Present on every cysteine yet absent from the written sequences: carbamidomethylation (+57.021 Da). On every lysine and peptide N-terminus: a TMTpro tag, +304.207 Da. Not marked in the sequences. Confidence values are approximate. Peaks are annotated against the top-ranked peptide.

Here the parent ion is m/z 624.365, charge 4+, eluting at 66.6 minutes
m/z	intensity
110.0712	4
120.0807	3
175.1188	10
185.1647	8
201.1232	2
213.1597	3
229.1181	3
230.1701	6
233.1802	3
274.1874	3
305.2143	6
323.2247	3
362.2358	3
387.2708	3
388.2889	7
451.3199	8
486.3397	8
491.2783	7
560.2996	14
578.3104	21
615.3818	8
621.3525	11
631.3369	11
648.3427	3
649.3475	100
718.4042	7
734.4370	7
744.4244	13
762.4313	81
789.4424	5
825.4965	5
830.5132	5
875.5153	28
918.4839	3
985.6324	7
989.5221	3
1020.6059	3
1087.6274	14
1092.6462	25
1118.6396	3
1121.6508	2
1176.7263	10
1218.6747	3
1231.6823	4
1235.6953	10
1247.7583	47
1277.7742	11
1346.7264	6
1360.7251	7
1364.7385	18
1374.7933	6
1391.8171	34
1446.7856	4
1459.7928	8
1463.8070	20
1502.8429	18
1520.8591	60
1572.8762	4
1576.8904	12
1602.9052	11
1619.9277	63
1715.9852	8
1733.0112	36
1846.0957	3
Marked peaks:
mz,ion
175.1188,y1
274.1874,y2
387.2708,y3
486.3397,y4
615.3818,y5
744.4244,y6
1176.7263,y7
1277.7742,y8
1391.8171,y9
1520.8591,y10
1619.9277,y11
1733.0112,y12
1846.0957,y13
362.2358,b1
491.2783,b2
578.3104,b3
649.3475,b4
762.4313,b5
875.5153,b6
1374.7933,y9-NH3
1502.8429,y10-H2O
1602.9052,y11-NH3
1715.9852,y12-NH3
560.2996,b3-H2O
631.3369,b4-H2O
621.3525,a4
734.4370,a5
185.1647,internal LV-CO
201.1232,internal VE-CO
213.1597,internal LV
229.1181,internal VE
305.2143,cleaved tag
Sequences that fit:
* GESAILVENTKEEVIVR (firm)
Elemental formula: C97[13C]14H190N24[15N]4O35; Monoisotopic mass: 2493.4299 Da; Intensity explained: 70%; Backbone bonds with an ion: 16 of 16; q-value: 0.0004; Source protein: Reticulon-4 (Rtn4, Q9JK11); Species: Rattus norvegicus; Residues whose order the peaks leave open: none

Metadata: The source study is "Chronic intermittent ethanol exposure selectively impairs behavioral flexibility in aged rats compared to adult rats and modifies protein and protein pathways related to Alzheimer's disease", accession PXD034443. The biological material was derived from Rattus norvegicus. Experimental condition: material: hippocampus; time: young adult (8 weeks old at start); tmt mix: ethanol gavage and water gavage rats; fraction: 20. The proteins underwent trypsin digestion. The mass spectrometer was Q Exactive HF.